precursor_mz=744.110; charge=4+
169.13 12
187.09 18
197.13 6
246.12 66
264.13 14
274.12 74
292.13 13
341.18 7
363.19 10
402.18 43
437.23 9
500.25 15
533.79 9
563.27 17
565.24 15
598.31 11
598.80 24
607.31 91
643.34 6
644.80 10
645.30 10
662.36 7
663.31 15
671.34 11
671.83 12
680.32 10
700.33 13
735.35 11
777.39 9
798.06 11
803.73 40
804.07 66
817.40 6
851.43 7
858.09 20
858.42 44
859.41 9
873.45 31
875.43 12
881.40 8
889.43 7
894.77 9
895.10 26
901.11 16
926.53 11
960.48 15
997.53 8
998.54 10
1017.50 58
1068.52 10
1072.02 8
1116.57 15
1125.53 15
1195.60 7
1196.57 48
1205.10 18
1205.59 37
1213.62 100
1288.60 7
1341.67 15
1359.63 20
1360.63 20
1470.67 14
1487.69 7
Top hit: SWQYPAVGHTVN(+0.98)GYAGAPVGSPIYHSKQ(+0.98) (60%) or none of these (40%)
Observed mass: 2972.411 Da
Fragment ions:
1213.62	y11
607.31	y11^2+
274.12	b2
246.12	a2
804.07	y24^3+ isotope
1017.50	y9
858.42	y25^3+ isotope
402.18	b3
803.73	y24^3+
1205.59	y24^2+ isotope
873.45	y7
598.80	y11-NH3^2+
858.09	y25^3+
1205.10	y24^2+
565.24	b4
1116.57	y10
500.25	y4
663.31	y5
1341.67	y13
960.48	y8
264.13	int. QY-CO
292.13	int. QY
169.13	int. PV-CO
671.34	y13^2+
598.31	y11-H2O^2+
645.30	y5-H2O
363.19	y3
437.23	y7^2+
341.18	int. PVGS
1195.60	y11-H2O
197.13	int. PV

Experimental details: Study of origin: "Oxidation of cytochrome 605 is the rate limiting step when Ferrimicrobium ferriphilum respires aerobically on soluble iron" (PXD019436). In terms of species, the sample is from Ferrimicrobium acidiphilum DSM 19497. The sample: strain: DSM 19497; material: cells. Proteolysis: trypsin. The mass spectrometer used was Orbitrap Fusion, with HCD as the fragmentation method.